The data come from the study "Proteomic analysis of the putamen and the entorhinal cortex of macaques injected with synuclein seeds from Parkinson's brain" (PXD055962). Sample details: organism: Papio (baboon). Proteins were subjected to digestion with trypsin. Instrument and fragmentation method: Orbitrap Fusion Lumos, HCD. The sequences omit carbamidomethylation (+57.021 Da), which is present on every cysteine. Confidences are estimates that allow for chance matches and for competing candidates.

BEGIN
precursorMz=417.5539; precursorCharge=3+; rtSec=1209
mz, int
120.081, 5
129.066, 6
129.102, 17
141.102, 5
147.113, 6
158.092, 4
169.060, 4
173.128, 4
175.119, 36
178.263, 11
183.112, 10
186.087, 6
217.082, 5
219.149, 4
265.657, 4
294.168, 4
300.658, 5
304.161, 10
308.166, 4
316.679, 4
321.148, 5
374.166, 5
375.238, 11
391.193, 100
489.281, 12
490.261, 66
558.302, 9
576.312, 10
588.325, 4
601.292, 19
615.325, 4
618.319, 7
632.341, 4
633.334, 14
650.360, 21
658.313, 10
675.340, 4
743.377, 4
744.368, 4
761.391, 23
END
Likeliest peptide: KFVGGSGQVSER, 99%
PTMs: none
Calculated monoisotopic mass: 1249.6415 Da
Error: -1.3 ppm
Matched intensity: 77%
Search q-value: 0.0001
Measured neutral mass: 1249.640 Da
Stretches of unproven order: K1-V3
Fragment annotation: 175.12 [y1], 304.16 [y2], 391.19 [y3], 490.26 [y4], 618.32 [y5], 675.34 [y6], 375.24 [b3], 489.28 [b5], 576.31 [b6], 633.33 [b7], 761.39 [b8], 158.09 [y1-NH3], 374.17 [y3-NH3], 601.29 [y5-NH3], 300.66 [y5-H2O++], 658.31 [y6-NH3], 558.30 [b6-H2O], 615.33 [b7-H2O], 308.17 [b7-H2O++], 743.38 [b8-H2O], 744.37 [b8-NH3], 186.09 [int. GQ], 217.08 [int. SE], 120.08 [immonium F]